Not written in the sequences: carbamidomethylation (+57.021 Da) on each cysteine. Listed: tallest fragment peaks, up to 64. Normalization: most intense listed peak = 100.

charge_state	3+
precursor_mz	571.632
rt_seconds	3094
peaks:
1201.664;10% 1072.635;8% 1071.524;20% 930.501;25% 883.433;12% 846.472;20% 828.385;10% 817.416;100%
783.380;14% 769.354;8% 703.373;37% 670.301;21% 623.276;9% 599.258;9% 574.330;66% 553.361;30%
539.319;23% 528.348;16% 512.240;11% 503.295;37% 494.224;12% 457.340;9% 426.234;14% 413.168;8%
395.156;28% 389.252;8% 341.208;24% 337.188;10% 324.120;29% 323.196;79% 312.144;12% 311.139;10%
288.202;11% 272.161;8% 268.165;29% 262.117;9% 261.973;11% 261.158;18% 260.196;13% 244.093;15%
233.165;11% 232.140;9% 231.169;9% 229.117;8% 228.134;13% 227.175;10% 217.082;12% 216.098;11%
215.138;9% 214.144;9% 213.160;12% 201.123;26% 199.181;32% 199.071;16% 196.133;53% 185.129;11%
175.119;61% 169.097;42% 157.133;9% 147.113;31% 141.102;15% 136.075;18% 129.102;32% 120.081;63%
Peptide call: EDPAVSALLNEANTLR - very strong, 99%
Mods: none
Chemical formula: C72H121N21O27
Calculated monoisotopic mass: 1711.8741 Da
Intensity explained: 42%
Organism: Canis lupus
Fragment annotation:
175.119: y1
217.082: a2
268.165: int. PAV
272.161: int. SAL
288.202: y2
324.120: b3-H2O
389.252: y3
395.156: b4-H2O
413.168: b4
426.234: int. PAVSA
494.224: b5-H2O
503.295: y4
512.240: b5
539.319: int. PAVSAL
574.330: y5
599.258: b6
670.301: b7
703.373: y6
783.380: b8
817.416: y7
930.501: y8
1201.664: y11

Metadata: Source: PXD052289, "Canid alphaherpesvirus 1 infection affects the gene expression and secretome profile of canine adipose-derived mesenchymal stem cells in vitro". In terms of species, the sample is from Canis lupus familiaris. Sample details: material: secretome (conditioned medium) of adipose-derived mesenchymal stem cells; medium: DMEM low glucose. Cleavage enzyme: trypsin. Recorded on Q Exactive Plus.